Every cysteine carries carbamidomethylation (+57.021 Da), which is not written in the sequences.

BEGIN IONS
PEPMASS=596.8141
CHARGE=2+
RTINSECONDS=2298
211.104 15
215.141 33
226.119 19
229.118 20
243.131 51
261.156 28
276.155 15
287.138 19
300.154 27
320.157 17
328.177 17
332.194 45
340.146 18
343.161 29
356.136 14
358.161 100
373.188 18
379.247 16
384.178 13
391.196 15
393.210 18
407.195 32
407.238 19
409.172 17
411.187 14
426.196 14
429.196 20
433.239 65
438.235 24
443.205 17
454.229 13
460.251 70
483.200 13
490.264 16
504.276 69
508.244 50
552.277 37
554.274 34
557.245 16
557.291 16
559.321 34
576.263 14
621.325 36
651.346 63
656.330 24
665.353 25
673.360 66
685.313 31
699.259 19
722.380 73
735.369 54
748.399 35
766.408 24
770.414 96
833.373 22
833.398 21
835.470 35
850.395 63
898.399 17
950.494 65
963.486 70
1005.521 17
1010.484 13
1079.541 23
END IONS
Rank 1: IEDLAFATANK
Confidence: 0.99
Precursor error: +0.1 ppm; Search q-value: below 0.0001; Neutral mass: 1191.614 Da; Order taken from the database: N10-K11
Interpreted peaks:
a2	215.141
b2	243.131
y2	261.156
int DLA	300.154
y3	332.194
b3-H2O	340.146
b3	358.161
int AFAT	391.196
int EDLA	429.196
y4	433.239
y5	504.276
y6	651.346
y7	722.380
y8	835.470
y9	950.494
y10	1079.541

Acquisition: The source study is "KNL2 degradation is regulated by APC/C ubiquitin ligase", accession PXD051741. Organism of origin: Arabidopsis thaliana. Sample details: extract: IgG bead affinity purification, in-gel tryptic digest. The peptides come from proteins digested with trypsin. Spectrometer: maXis.